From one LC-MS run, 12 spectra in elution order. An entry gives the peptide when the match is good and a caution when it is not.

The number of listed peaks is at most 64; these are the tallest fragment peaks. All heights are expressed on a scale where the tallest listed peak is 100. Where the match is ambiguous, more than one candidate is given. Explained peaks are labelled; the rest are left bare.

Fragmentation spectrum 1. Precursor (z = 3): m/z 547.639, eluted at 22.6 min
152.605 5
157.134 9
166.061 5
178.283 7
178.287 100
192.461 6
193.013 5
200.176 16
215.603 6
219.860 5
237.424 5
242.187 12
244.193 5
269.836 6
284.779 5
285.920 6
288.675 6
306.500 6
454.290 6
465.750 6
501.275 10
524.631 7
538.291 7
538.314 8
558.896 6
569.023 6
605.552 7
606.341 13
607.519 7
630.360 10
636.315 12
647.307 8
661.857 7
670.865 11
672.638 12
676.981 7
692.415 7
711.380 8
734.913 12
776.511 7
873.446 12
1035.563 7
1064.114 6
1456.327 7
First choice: not identified

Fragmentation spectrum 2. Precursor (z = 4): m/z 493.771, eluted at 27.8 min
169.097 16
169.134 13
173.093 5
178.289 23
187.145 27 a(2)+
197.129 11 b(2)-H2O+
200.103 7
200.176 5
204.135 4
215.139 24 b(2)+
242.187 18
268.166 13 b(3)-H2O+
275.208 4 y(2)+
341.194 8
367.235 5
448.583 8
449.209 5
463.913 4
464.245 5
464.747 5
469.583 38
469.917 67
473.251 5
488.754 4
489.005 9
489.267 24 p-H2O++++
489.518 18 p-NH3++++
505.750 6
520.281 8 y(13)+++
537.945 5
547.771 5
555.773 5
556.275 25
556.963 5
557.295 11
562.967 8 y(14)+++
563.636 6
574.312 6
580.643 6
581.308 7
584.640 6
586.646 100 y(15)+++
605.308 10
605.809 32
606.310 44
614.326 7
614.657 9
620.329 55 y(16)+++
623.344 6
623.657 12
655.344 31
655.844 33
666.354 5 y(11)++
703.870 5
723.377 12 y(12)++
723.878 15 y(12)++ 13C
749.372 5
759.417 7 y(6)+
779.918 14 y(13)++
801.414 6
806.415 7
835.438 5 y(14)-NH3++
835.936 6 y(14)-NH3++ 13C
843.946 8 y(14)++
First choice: LTAQINHLQGHFAEHKK
Certainty: 0.99

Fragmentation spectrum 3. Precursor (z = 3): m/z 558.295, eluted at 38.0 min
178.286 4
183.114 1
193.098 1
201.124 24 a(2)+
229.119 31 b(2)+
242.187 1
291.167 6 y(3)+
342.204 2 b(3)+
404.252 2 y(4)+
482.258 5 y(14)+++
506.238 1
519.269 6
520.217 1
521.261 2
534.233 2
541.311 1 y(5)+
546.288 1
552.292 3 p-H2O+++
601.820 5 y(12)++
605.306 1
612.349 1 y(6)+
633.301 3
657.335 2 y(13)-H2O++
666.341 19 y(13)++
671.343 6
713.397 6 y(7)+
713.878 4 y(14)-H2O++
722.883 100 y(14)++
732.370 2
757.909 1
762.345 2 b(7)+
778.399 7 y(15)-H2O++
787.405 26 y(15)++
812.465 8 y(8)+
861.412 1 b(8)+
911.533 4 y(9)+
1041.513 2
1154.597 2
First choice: VELEN[-17.0265]GHVVTAHISGK
Certainty: 0.70

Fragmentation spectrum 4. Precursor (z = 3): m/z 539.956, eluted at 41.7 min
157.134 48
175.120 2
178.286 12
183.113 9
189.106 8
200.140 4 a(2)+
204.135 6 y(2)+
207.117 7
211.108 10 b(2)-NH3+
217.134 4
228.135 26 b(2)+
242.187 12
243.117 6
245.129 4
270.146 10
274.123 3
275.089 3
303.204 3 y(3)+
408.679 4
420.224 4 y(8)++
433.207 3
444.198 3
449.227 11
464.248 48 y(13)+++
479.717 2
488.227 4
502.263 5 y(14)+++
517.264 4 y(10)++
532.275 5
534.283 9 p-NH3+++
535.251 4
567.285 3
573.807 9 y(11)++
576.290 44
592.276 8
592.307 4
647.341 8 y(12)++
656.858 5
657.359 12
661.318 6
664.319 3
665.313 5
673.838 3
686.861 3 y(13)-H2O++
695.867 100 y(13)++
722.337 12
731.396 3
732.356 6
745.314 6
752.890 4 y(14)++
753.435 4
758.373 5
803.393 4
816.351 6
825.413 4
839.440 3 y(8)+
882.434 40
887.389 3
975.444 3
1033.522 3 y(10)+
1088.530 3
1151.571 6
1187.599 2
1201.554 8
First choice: LNPFIGHHNGDIVGK
Certainty: 0.99

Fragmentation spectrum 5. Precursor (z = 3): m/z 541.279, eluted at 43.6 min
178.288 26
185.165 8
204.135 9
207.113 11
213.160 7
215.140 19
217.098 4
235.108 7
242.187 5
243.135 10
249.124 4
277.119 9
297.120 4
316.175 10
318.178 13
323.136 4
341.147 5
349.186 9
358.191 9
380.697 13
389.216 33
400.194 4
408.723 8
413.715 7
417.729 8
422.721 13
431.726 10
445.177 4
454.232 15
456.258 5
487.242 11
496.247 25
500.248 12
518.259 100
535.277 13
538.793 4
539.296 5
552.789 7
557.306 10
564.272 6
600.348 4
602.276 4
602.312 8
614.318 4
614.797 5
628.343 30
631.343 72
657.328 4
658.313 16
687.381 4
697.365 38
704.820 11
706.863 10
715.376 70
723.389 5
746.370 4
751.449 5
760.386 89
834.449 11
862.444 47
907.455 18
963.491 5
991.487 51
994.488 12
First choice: no confident match

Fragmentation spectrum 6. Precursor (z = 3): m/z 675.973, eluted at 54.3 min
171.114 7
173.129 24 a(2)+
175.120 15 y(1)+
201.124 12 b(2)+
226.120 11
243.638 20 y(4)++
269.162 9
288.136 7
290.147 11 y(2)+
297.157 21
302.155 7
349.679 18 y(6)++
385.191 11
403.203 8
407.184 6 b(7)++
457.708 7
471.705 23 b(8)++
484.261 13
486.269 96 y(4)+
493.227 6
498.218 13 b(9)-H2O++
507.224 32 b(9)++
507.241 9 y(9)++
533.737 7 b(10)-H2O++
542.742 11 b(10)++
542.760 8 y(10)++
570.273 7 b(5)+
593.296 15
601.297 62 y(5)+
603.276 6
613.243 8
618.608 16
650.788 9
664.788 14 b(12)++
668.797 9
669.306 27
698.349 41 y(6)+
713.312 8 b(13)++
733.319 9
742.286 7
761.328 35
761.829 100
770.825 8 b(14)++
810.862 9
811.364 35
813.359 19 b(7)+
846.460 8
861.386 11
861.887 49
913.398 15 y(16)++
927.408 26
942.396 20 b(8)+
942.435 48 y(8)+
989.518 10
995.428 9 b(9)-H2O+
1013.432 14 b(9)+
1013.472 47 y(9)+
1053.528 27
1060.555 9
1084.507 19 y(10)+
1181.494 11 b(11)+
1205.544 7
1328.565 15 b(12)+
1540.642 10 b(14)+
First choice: TVTHMQDEAAN[-17.0265]FPDPVDR
Certainty: 0.75

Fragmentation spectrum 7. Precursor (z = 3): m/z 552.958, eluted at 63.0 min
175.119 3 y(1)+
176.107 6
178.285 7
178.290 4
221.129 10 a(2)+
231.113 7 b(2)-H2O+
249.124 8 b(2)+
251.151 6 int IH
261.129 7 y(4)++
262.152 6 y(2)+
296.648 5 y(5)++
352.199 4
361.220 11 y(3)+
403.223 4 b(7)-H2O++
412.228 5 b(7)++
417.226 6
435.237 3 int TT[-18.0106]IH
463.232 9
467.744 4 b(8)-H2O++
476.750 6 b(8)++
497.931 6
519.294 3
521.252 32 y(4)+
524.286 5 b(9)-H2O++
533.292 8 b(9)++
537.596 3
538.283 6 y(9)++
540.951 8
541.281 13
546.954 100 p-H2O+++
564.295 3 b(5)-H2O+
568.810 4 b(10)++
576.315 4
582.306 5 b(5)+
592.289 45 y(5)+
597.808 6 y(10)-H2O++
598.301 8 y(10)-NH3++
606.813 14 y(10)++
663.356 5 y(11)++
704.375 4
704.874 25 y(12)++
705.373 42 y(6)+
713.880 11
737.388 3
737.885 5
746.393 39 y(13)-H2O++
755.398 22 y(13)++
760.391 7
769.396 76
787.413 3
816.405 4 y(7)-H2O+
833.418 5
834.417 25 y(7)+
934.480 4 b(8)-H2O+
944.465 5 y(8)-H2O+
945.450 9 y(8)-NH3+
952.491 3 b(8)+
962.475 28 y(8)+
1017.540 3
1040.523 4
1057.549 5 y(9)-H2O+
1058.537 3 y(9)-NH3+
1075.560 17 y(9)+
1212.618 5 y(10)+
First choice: FTT[-18.0106]IHIQELAC[+57.0215]VSR
Certainty: 0.85

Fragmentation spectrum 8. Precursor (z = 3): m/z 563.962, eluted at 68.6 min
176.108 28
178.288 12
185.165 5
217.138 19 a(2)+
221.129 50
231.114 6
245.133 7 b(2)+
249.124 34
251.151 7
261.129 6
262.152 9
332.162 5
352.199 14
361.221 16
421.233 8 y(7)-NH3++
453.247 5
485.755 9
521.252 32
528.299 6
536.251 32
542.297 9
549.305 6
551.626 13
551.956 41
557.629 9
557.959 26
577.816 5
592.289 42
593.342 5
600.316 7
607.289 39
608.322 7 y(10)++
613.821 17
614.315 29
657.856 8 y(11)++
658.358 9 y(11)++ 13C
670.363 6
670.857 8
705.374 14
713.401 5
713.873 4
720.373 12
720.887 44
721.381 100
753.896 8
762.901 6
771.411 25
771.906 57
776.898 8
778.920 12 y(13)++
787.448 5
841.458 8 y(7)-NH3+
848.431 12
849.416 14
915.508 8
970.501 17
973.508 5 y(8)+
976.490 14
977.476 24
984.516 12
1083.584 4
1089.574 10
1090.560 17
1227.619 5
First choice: MLEVEIDVLDKNNR via the M+2 peak
Certainty: 0.45

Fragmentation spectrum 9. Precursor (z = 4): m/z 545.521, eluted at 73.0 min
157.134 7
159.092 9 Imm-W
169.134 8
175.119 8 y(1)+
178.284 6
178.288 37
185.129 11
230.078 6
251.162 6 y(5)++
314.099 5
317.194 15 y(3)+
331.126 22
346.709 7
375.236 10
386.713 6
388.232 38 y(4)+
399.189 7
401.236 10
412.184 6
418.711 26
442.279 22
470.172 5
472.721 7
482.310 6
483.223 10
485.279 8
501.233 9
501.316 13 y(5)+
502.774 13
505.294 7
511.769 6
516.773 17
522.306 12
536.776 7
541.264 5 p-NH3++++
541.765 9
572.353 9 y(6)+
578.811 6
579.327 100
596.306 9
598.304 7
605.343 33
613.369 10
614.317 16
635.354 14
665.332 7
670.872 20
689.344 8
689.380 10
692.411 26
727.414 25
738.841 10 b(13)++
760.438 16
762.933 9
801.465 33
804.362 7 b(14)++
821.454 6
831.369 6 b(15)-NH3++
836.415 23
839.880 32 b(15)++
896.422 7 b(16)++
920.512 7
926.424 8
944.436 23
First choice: WSLVGEHNMHN[+0.9840]GLMAIAAAR
Certainty: 0.70
Not ruled out: WSLVGEHN[+0.9840]MHNGLMAIAAAR [0.15]
Positional isomers that this scan does not fully resolve.

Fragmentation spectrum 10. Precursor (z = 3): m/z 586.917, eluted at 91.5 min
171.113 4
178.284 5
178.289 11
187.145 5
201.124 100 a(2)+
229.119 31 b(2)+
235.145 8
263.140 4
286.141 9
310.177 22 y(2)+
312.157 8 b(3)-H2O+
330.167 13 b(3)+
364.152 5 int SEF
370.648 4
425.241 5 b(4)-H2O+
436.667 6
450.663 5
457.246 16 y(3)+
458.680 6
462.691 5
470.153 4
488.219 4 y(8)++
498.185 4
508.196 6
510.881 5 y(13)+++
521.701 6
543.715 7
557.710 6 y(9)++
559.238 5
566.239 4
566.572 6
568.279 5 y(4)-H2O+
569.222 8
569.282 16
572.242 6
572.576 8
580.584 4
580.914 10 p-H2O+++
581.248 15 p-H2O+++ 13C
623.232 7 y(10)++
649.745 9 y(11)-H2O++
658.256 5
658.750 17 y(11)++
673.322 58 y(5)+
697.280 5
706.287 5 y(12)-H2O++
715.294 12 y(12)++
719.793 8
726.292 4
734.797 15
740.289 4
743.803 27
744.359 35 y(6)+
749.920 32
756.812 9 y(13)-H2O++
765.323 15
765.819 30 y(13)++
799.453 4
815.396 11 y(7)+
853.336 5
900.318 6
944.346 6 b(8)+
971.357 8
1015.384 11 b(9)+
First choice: DITLAMDC[+57.0215]AASEFYK and an aluminium ion in place of three protons (+23.958 Da), position not fixed by the fragments
Certainty: 0.90

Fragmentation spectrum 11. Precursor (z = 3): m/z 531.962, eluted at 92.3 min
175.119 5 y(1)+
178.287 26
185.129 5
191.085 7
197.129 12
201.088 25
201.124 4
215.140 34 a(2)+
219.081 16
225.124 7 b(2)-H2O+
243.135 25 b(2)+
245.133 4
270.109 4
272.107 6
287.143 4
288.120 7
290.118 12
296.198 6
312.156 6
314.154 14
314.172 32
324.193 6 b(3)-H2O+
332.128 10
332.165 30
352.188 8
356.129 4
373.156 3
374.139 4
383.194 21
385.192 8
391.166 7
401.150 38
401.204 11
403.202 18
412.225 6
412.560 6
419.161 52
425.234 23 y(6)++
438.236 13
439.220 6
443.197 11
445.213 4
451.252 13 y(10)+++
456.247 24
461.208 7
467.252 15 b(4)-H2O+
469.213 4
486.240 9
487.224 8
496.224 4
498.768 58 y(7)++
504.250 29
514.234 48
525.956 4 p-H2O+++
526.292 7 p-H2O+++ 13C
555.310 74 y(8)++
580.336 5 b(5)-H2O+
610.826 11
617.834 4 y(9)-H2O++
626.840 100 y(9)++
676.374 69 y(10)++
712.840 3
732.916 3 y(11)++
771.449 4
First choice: ELVE[+14.0157]LFFEEIRR
Certainty: 0.90

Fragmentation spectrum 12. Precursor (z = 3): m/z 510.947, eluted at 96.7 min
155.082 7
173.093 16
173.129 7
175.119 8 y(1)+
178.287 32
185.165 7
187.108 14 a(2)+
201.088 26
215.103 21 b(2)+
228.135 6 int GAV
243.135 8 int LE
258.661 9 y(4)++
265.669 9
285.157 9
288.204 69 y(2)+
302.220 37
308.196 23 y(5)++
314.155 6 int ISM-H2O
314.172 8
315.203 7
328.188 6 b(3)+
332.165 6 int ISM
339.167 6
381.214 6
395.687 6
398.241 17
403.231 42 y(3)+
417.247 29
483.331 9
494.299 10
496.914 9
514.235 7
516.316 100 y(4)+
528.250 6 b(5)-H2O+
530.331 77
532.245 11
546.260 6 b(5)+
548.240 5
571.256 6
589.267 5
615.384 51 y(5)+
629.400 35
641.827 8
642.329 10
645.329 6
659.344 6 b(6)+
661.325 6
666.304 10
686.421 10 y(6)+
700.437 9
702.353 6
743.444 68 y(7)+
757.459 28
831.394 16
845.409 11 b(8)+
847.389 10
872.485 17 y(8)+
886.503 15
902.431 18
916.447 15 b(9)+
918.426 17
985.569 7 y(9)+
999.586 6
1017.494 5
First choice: AE[+14.0157]ISMLEGAVLDIR
Certainty: 0.45
Not ruled out: AEISMLE[+14.0157]GAVLDIR [0.35]
Positional isomers that this scan does not fully resolve.

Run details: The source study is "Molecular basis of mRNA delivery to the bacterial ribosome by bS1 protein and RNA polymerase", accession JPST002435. Source organism: Escherichia coli. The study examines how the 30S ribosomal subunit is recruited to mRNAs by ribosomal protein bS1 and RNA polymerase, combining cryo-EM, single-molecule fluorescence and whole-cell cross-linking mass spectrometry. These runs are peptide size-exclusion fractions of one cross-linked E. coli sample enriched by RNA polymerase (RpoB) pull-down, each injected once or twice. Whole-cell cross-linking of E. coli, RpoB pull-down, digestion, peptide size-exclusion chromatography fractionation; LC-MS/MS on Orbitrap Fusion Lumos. Digest: trypsin. Instrument = Orbitrap Fusion Lumos; fragmentation = HCD.